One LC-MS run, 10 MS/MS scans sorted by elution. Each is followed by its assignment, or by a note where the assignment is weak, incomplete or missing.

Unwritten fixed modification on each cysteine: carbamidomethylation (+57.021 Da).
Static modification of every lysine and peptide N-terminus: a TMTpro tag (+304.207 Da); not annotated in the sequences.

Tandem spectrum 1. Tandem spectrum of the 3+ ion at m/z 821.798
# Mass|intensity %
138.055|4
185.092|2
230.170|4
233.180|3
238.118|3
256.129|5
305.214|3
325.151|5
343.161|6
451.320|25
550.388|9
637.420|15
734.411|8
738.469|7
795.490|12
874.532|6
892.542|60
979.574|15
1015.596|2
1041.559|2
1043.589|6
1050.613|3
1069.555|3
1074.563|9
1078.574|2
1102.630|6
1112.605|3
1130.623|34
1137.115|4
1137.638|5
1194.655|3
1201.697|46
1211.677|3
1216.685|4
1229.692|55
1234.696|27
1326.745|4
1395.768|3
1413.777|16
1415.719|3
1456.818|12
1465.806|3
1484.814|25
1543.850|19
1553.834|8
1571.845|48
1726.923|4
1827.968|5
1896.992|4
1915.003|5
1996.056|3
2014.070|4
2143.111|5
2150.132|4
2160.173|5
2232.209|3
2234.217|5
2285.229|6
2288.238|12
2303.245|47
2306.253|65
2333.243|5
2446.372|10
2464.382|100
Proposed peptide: TQGR(+14.02)GGPASVPSASPGTSVK, fair, 80%
Observed mass: 2462.372 Da
Marked peaks:
  185.092 internal-PS
  238.118 internal-PAS-H2O
  256.129 internal-PAS
  305.214 tag ion
  343.161 internal-PSAS
  451.320 y1
  550.388 y2
  637.420 y3
  738.469 y4
  795.490 y5
  874.532 y6-H2O
  892.542 y6
  979.574 y7
  1015.596 a8
  1043.589 b8
  1050.613 y8
  1102.630 a9
  1112.605 b9-H2O
  1130.623 b9
  1137.638 y9
  1201.697 a10
  1211.677 b10-H2O
  1216.685 y10-H2O
  1229.692 b10
  1234.696 y10
  1326.745 b11
  1395.768 b12-H2O
  1413.777 b12
  1456.818 a13
  1484.814 b13
  1543.850 a14
  1553.834 b14-H2O
  1571.845 b14
  1996.056 b19-NH3

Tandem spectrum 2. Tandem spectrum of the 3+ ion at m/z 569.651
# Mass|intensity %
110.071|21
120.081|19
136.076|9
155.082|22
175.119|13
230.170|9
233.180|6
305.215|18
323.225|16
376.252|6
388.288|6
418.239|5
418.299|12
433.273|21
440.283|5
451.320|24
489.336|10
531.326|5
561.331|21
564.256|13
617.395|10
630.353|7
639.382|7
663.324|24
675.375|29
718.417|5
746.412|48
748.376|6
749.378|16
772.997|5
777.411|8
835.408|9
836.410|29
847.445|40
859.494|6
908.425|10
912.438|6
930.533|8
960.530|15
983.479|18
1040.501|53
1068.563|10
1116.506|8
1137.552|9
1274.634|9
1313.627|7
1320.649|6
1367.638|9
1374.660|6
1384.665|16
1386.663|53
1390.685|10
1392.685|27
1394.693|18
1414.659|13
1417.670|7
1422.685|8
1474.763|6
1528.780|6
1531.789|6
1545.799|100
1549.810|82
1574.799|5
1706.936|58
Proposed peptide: QQNALAIVNSGMR at M+1, firm, 99%
Calculated mass: 1704.9266 Da | Taxon: Rattus norvegicus | Observed mass: 1705.931 Da (M+1 peak) | Residues the ladder does not order: N9-M12
Marked peaks:
  175.119 y1
  305.215 tag ion
  433.273 b1
  561.331 b2
  564.256 y5
  663.324 y6
  675.375 b3
  718.417 a4
  746.412 b4
  847.445 y8
  859.494 b5
  930.533 b6
  960.530 y9

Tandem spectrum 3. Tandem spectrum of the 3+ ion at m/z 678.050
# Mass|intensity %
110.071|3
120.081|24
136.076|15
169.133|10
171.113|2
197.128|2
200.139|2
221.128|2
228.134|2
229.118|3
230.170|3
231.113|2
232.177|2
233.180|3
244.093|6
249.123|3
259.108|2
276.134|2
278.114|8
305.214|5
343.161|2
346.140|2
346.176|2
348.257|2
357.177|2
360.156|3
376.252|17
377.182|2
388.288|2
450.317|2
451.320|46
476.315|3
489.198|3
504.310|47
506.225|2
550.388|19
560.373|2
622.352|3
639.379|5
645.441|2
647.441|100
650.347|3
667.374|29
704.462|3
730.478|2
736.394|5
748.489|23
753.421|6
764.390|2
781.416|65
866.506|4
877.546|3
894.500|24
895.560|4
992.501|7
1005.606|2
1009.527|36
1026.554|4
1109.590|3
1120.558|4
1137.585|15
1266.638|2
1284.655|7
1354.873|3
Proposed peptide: AQYNLDQFTPVK, firm, 99%
Calculated mass: 2031.1286 Da | Taxon: Rattus norvegicus | Observed mass: 2031.128 Da | Cleavage: one end was not made by the enzyme | Residues the ladder does not order: none
Marked peaks:
  120.081 imm. F
  136.076 imm. Y
  169.133 internal-PV-CO
  197.128 internal-PV
  200.139 internal-NL-CO
  221.128 internal-FT-CO
  228.134 internal-NL
  229.118 internal-LD
  231.113 internal-FT-H2O
  244.093 internal-DQ
  249.123 internal-FT
  276.134 internal-QF
  278.114 internal-YN
  305.214 tag ion
  343.161 internal-NLD
  346.176 internal-FTP
  348.257 a1
  357.177 internal-LDQ
  376.252 b1
  377.182 internal-QFT
  451.320 y1
  476.315 a2
  504.310 b2
  506.225 internal-YNLD
  550.388 y2
  639.379 a3
  647.441 y3
  650.347 b3-NH3
  667.374 b3
  730.478 y4-H2O
  748.489 y4
  753.421 a4
  764.390 b4-NH3
  781.416 b4
  866.506 a5
  877.546 y5-H2O
  894.500 b5
  895.560 y5
  992.501 b6-NH3
  1005.606 y6-H2O
  1009.527 b6
  1109.590 a7
  1120.558 b7-NH3
  1137.585 b7
  1266.638 b8-H2O
  1284.655 b8

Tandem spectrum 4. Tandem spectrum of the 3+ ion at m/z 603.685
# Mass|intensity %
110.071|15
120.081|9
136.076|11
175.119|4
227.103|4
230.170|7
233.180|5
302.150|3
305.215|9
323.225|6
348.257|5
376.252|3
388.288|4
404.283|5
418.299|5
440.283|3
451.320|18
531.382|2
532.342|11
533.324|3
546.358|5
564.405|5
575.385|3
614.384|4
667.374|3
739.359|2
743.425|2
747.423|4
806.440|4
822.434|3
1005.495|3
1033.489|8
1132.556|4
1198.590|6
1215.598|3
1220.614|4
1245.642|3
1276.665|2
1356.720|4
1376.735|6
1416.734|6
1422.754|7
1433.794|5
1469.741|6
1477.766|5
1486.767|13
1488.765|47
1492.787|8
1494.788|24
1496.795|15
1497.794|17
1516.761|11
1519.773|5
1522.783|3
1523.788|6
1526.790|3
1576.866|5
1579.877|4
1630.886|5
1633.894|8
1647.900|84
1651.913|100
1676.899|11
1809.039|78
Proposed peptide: ASGQSFEVILK with a sodium ion in place of a proton (+21.982 Da) (unlocalised), speculative, 35%
Observed mass: 1808.033 Da
Marked peaks:
  120.081 imm. F
  305.215 tag ion
  348.257 a1
  376.252 b1
  451.320 y1
  564.405 y2
  1005.495 a7
  1033.489 b7
  1132.556 b8
  1245.642 b9
  1433.794 y10
  1809.039 parent

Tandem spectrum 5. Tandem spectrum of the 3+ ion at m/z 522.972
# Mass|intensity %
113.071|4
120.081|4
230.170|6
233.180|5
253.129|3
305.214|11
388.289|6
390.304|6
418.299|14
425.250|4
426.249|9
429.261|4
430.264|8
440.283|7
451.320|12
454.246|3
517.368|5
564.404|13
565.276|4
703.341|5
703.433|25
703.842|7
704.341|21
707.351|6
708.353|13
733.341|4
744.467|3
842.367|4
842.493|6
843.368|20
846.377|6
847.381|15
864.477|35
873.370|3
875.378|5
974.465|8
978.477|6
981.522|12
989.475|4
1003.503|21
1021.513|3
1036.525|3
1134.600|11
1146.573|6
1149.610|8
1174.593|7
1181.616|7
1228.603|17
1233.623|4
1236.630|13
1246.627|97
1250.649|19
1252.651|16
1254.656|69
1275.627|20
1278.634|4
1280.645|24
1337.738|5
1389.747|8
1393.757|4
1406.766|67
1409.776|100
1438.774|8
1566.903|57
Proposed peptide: ILGDYDIK, carrying a sodium ion in place of a proton (+21.982 Da) at an undetermined site, tentative, 40%
Observed mass: 1565.894 Da
Marked peaks:
  305.214 tag ion
  390.304 a1
  418.299 b1
  451.320 y1
  564.404 y2
  703.433 b4
  864.477 y4
  1003.503 b6
  1036.525 y6
  1149.610 y7
  1566.903 parent

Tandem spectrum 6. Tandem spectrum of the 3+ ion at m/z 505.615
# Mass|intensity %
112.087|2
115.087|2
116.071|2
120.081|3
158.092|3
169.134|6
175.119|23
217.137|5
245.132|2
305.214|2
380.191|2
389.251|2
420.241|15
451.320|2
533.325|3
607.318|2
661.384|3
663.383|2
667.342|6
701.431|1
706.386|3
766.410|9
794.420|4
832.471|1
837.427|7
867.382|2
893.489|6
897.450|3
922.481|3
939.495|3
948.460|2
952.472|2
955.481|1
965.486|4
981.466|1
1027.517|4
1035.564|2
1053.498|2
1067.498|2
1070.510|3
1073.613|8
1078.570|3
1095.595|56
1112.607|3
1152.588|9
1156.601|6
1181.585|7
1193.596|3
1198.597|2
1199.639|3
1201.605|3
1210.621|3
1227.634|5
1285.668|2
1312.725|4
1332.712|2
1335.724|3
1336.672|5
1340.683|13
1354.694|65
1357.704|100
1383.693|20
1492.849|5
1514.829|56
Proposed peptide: unknown
Observed mass: 1513.823 Da

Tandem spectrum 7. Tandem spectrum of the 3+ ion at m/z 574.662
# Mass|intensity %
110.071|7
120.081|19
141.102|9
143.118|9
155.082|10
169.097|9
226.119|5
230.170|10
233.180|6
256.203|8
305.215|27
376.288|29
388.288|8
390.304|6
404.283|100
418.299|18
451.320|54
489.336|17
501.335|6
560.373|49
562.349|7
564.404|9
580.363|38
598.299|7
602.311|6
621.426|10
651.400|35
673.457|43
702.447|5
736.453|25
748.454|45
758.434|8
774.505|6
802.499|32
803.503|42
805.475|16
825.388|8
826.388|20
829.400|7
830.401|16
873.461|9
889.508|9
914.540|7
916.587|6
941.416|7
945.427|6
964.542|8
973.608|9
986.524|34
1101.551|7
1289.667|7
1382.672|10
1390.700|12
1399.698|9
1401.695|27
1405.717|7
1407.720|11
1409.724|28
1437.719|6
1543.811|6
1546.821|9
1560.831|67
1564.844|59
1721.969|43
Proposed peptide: VINAFDDGLK and a sodium ion in place of a proton (+21.982 Da), position not fixed by the fragments, good, 90%
Observed mass: 1720.964 Da
Marked peaks:
  120.081 imm. F
  305.215 tag ion
  376.288 a1
  404.283 b1
  451.320 y1
  564.404 y2
  621.426 y3
  702.447 b4
  736.453 y4
  873.461 y5
  986.524 b6
  1101.551 b7
  1721.969 parent

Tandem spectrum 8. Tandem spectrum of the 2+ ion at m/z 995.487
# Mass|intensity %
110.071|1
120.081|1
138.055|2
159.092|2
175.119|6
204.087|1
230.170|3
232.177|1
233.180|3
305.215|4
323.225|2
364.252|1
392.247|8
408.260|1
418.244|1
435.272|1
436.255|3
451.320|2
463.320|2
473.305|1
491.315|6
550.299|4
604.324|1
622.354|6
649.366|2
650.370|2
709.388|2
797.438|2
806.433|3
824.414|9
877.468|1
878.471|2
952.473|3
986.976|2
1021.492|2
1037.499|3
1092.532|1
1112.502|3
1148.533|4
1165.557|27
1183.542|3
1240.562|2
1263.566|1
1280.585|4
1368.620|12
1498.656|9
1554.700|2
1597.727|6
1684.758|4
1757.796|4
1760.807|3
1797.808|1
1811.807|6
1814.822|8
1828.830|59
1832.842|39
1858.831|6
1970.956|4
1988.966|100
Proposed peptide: SVMSDQCAGQWFLR at M+1, firm, 99%
Calculated mass: 1987.9569 Da | Taxon: Rattus norvegicus | Observed mass: 1988.959 Da (M+1 peak) | Residues the ladder does not order: F12-L13
Marked peaks:
  120.081 imm. F
  159.092 imm. W
  175.119 y1
  305.215 tag ion
  364.252 a1
  392.247 b1
  418.244 y3-NH3
  435.272 y3
  463.320 a2
  473.305 b2-H2O
  491.315 b2
  604.324 y4-NH3
  622.354 b3
  709.388 b4
  806.433 y6
  824.414 b5
  877.468 y7
  878.471 y7 iso1
  952.473 b6
  1037.499 y8
  1112.502 b7
  1148.533 y9-NH3
  1165.557 y9
  1183.542 b8
  1240.562 b9
  1263.566 y10-NH3
  1280.585 y10
  1368.620 b10
  1498.656 y12
  1554.700 b11
  1597.727 y13
  1988.966 parent

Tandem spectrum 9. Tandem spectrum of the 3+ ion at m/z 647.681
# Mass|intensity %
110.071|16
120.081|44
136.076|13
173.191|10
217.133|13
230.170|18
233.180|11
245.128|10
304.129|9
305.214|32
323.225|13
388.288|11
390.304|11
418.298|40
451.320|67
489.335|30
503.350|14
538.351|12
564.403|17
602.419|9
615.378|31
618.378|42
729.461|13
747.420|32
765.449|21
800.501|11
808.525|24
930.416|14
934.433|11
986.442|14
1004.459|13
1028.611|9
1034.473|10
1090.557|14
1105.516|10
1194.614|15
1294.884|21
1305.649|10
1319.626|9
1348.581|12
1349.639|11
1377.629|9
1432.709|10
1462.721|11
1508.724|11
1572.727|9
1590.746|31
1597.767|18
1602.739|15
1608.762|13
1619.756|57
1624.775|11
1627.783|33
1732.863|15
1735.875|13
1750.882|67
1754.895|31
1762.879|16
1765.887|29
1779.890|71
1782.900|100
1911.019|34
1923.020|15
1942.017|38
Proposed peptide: no peptide assigned
Observed mass: 1940.021 Da

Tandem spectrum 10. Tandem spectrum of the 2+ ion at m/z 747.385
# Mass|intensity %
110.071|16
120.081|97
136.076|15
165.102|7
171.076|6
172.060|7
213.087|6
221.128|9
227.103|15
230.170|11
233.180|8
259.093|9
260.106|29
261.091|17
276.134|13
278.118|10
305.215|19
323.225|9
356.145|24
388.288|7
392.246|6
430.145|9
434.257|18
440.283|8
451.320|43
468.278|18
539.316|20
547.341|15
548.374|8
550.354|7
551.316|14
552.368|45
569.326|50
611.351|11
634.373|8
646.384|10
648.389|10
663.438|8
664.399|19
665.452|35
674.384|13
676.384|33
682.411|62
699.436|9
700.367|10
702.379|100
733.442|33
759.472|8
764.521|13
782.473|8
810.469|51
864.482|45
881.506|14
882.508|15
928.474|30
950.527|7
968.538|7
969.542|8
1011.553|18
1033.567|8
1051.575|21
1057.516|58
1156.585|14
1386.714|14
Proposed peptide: YTLQASTFQM, firm, 99%
Calculated mass: 1492.7557 Da | Taxon: Rattus norvegicus | Observed mass: 1492.755 Da | Cleavage: one end was not made by the enzyme | Residues the ladder does not order: T7-F8, Q9-M10
Marked peaks:
  120.081 imm. F
  136.076 imm. Y
  260.106 y2-H2O
  261.091 y2-NH3
  278.118 y2
  305.215 tag ion
  440.283 a1
  468.278 b1
  551.316 b2-H2O
  569.326 b2
  664.399 b3-H2O
  682.411 b3
  782.473 a4
  810.469 b4
  864.482 b5-NH3
  881.506 b5
  882.508 b5 iso1
  950.527 b6-H2O
  968.538 b6
  969.542 b6 iso1
  1051.575 b7-H2O

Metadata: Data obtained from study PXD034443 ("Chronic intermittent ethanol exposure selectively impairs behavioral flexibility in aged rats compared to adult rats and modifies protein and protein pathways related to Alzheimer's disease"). The sample under study is from Rattus norvegicus. Proteins were proteolysed with trypsin. Measured on Q Exactive HF.